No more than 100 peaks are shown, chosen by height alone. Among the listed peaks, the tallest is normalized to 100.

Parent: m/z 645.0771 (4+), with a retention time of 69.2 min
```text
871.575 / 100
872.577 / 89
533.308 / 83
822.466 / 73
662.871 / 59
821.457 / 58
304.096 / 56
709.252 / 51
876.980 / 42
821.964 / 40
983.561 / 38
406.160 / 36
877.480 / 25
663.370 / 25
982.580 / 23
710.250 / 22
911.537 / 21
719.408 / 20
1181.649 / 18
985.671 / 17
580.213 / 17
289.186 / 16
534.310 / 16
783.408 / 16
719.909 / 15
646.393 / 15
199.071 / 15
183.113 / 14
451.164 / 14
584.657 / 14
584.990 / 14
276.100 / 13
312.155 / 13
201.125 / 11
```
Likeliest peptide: C[Carbamidomethyl]E[Methyl]FEEVQGFLDQVAHKLPFAAK - 90%
Molecular formula: C118H177N29O34S | Theoretical neutral mass: 2576.2733 Da | Mass error: +2.3 ppm | Intensity explained: 65% | Bond coverage: 10 of 21 | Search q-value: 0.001 | Protein's organism: Homo sapiens | Neutral mass: 2576.279 Da
Matched peaks: 289.186 -> y3 | 533.308 -> y5 | 911.537 -> y8 | 982.580 -> y9 | 662.871 -> y12^2 | 719.408 -> y13^2 | 821.457 -> y15^2 | 304.096 -> b2 | 451.164 -> b3 | 709.252 -> b5 | 201.125 -> y2-17 | 876.980 -> y16-17^2 | 276.100 -> a2 | 406.160 -> int FEE | 534.310 -> y5 13C | 663.370 -> y12^2 13C | 710.250 -> b5 13C | 719.909 -> y13^2 13C | 821.964 -> y15^2 13C | 822.466 -> y15^2 13C2 | 877.480 -> y16-17^2 13C

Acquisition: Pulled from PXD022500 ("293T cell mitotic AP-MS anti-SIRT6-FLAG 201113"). Source species: Homo sapiens. The sample: strain: HEK293T; material: cells; treatment: paclitaxel (mitotic arrest); time: mitosis; medium: DMEM with 10% fetal bovine serum; extract: anti-FLAG immunoprecipitation, in-gel digest. Protein cleavage by trypsin. Fragmentation by HCD; spectra measured on Q Exactive HF.